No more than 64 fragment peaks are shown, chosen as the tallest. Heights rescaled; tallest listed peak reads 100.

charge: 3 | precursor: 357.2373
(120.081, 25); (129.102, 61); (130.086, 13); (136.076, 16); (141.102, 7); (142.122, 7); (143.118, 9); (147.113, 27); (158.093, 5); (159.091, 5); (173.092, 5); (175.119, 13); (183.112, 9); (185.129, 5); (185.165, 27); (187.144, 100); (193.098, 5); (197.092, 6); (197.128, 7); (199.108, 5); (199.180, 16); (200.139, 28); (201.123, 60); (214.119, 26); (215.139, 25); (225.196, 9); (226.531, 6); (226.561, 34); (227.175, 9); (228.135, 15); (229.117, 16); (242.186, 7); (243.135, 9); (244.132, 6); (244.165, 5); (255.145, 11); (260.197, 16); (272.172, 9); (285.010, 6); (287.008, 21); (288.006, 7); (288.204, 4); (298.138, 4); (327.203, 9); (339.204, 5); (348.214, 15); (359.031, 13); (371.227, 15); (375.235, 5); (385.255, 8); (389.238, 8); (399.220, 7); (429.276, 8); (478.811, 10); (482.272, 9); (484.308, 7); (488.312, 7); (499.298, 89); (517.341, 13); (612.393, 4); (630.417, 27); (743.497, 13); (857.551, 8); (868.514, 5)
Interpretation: LVNIIKELK 99%
Modified residues: none
Chemical formula: C50H92N12O13
Calculated monoisotopic mass: 1068.6907 Da
Error: -0.6 ppm
Share of listed intensity explained: 26%
Bonds covered: 8 of 8
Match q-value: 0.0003
From protein: Glycerophosphoryl diester phosphodiesterase (Ferpe_0894, H9UBW3)
Neutral mass: 1068.690 Da
Assignments:
(120.081, 25) ?; (129.102, 61) y1-H2O; (130.086, 13) y1-NH3; (136.076, 16) ?; (141.102, 7) ?; (142.122, 7) ?; (143.118, 9) ?; (147.113, 27) y1; (158.093, 5) ?; (159.091, 5) ?; (173.092, 5) ?; (175.119, 13) ?; (183.112, 9) ?; (185.129, 5) ?; (185.165, 27) a2; (187.144, 100) ?; (193.098, 5) ?; (197.092, 6) ?; (197.128, 7) ?; (199.108, 5) ?; (199.180, 16) ?; (200.139, 28) ?; (201.123, 60) ?; (214.119, 26) ?; (215.139, 25) ?; (225.196, 9) ?; (226.531, 6) ?; (226.561, 34) ?; (227.175, 9) ?; (228.135, 15) ?; (229.117, 16) ?; (242.186, 7) y2-H2O; (243.135, 9) ?; (244.132, 6) ?; (244.165, 5) ?; (255.145, 11) ?; (260.197, 16) y2; (272.172, 9) ?; (285.010, 6) ?; (287.008, 21) ?; (288.006, 7) ?; (288.204, 4) ?; (298.138, 4) ?; (327.203, 9) b3; (339.204, 5) ?; (348.214, 15) ?; (359.031, 13) ?; (371.227, 15) y3-H2O; (375.235, 5) ?; (385.255, 8) ?; (389.238, 8) y3; (399.220, 7) ?; (429.276, 8) y7 2+; (478.811, 10) y8 2+; (482.272, 9) ?; (484.308, 7) ?; (488.312, 7) ?; (499.298, 89) ?; (517.341, 13) y4; (612.393, 4) ?; (630.417, 27) y5; (743.497, 13) y6; (857.551, 8) y7; (868.514, 5) ?

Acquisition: organism=Fervidobacterium pennivorans DSM 9078. The sample: strain: DSM 9078; genome: CP003260. The digesting enzyme was trypsin. The measurements were made on Orbitrap Exploris 480.